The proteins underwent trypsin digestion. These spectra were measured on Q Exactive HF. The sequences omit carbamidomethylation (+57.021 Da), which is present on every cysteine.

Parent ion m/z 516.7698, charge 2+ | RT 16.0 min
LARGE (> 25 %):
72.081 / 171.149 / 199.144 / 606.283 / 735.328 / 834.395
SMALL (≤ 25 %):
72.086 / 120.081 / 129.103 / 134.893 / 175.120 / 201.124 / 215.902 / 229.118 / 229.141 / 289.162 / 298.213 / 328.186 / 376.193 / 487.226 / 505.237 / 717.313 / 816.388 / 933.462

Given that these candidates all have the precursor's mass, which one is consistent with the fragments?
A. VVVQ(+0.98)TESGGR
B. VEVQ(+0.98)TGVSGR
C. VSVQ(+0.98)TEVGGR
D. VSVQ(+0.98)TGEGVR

Chosen: A (VVVQ(+0.98)TESGGR). Counting the matched b and y ions gives 10 for A, 4 for B, 3 for C and 2 for D.

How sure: secure
Peaks accounted for: 72.08 = imm V, 171.15 = a_2, 175.12 = y_1, 199.14 = b_2, 201.12 = VQ(+0.98)-CO internal, 229.12 = VQ(+0.98) internal, 289.16 = y_3, 298.21 = b_3, 328.19 = VVQ(+0.98) internal, 376.19 = y_4, 487.23 = y_5-H2O, 505.24 = y_5, 606.28 = y_6, 717.31 = y_7-H2O, 735.33 = y_7, 816.39 = y_8-H2O, 834.40 = y_8, 933.46 = y_9